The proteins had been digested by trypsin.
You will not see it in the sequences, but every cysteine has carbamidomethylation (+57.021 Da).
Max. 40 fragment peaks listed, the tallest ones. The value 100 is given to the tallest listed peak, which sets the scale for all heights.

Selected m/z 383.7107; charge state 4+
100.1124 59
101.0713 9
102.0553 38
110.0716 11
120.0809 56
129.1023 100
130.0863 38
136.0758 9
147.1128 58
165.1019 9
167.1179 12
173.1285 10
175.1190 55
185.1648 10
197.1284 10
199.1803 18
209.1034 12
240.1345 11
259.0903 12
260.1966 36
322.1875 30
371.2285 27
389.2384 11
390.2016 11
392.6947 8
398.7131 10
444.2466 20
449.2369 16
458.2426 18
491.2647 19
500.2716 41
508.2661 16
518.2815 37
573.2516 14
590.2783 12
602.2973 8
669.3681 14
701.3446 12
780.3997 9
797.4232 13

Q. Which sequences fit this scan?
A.
1. KEEGEKLTVEELK (99%)

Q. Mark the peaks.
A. y1 147.11; y2 260.20; y3 389.24; y4 518.28; b5 573.25; b6 701.34; b8^2+ 458.24; y1-18 129.10; y1-17 130.09; y3-18 371.23; y4-18 500.27; b2-18 240.13; b7-18^2+ 398.71; b8-18^2+ 449.24; E immonium 102.06

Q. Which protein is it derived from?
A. Organic anion transporter 3 (Slc22a8, O88909), residues 286 to 298.